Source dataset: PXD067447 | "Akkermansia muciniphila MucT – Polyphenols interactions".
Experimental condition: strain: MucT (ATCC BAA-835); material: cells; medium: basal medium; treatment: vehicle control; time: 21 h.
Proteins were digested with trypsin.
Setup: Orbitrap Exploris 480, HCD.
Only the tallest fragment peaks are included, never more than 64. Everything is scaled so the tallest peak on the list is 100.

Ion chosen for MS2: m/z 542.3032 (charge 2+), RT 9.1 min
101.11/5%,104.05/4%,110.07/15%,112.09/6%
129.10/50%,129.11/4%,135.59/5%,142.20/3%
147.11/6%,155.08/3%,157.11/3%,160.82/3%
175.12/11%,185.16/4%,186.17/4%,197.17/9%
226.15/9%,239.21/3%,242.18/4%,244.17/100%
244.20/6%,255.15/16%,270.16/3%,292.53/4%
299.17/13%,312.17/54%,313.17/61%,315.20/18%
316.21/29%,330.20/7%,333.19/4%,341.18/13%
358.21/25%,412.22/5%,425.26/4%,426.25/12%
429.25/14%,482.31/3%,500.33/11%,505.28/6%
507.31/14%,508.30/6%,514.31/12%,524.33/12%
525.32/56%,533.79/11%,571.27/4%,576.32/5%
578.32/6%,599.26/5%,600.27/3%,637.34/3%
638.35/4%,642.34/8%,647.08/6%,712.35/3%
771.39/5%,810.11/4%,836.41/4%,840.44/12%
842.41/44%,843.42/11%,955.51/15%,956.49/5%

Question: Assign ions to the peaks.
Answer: 147.11 -> y1 | 244.17 -> y2 | 642.34 -> y5 | 771.39 -> y6 | 842.41 -> y7 | 955.51 -> y8 | 242.18 -> b2 | 840.44 -> b7 | 129.10 -> y1-H2O | 226.15 -> y2-H2O | 101.11 -> a1 | 533.79 -> prec-NH3 2+ | 110.07 -> H immonium

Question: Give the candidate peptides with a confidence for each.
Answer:
  KIAEFNHPK - 0.95

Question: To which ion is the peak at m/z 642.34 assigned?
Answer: You are looking at y5 at m/z 642.34, which corresponds to the last 5 residues (FNHPK), charge 1+.